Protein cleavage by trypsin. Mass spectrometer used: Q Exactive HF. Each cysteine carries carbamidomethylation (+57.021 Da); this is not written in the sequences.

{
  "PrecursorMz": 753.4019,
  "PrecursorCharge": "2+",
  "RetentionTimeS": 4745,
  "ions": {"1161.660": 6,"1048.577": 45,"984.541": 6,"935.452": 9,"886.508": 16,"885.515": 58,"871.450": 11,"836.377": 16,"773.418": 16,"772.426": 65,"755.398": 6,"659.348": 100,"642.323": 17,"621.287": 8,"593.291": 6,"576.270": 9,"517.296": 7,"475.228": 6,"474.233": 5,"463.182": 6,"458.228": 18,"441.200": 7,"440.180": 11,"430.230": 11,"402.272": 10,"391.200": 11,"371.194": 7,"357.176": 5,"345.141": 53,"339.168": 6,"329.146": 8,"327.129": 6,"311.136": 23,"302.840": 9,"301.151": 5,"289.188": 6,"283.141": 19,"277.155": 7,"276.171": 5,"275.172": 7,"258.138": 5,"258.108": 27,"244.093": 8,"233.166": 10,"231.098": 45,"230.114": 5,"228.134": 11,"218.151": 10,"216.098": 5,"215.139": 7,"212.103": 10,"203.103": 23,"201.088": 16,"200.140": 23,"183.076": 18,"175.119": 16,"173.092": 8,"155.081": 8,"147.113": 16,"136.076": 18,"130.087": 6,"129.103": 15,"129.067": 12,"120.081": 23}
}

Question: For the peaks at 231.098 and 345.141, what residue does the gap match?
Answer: The peaks are 114.043 apart, matching asparagine (N) with residue mass 114.043.

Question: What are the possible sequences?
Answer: TENLYILPASQTR
Conf.: 0.99

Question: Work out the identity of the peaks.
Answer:
m/z 136.076: imm. Y
m/z 175.119: y1
m/z 200.140: internal NL-CO
m/z 203.103: a2
m/z 212.103: internal QT-H2O
m/z 216.098: internal SQ
m/z 228.134: internal NL
m/z 230.114: internal QT
m/z 231.098: b2
m/z 244.093: internal EN
m/z 276.171: y2
m/z 277.155: internal LY
m/z 327.129: b3-H2O
m/z 339.168: internal ENL-H2O
m/z 345.141: b3
m/z 357.176: internal ENL
m/z 391.200: internal NLY
m/z 430.230: a4
m/z 441.200: b4-NH3
m/z 458.228: b4
m/z 474.233: y4-NH3
m/z 593.291: a5
m/z 621.287: b5
m/z 642.323: y6-NH3
m/z 659.348: y6
m/z 755.398: y7-NH3
m/z 772.426: y7
m/z 885.515: y8
m/z 1048.577: y9
m/z 1161.660: y10
Probably co-isolated: EAGAELVGM(ox)DDLAAK (2+), giving y1 147.113, b2 201.088, y2 218.151, b3 258.108, y3 289.188, b4 329.146, y4 402.272, y5 517.296, y8 836.377, y9 935.452